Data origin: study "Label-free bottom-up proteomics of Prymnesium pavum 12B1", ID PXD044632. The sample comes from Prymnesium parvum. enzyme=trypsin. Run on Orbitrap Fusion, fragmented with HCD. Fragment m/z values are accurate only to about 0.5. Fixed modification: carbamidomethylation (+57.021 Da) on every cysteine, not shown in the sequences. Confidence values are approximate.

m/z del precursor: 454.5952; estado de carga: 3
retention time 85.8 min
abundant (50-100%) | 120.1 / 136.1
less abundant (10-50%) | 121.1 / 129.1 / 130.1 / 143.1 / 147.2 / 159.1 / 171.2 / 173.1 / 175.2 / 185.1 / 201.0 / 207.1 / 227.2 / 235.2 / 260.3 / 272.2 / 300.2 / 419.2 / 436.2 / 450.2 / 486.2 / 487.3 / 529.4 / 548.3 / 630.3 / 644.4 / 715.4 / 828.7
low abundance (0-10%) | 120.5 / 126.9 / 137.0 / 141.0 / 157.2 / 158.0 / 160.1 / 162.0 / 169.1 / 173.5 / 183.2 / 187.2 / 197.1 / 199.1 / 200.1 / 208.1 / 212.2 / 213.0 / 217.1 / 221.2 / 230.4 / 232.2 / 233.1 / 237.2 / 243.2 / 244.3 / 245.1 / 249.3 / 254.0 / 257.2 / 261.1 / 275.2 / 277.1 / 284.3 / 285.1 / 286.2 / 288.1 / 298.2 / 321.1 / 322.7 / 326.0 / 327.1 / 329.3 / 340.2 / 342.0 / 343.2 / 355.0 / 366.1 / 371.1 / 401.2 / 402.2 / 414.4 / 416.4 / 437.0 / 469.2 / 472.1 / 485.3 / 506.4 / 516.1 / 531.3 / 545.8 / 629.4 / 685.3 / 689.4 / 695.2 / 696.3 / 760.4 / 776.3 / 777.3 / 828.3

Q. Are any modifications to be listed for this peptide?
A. None to report.

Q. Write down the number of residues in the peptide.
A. It has 12 residues.

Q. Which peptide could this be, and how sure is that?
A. YAEAVLADIIKR (confidence 0.99)

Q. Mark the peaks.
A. 175.2 y1 +R, 416.4 y3 +IK, 529.4 y4 +I, 644.4 y5 +D, 715.4 y6 +A, 828.7 y7 +L, 235.2 b2 +YA, 157.2 y1-18, 286.2 y2-17, 207.1 a2, 136.1 imm(Y)

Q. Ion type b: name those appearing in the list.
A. b2.

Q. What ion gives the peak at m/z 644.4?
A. The annotation at m/z 644.4 is y5, which stands for the last 5 residues (DIIKR), charge 1+.

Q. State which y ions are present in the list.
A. y1, y3, y4, y5, y6 and y7.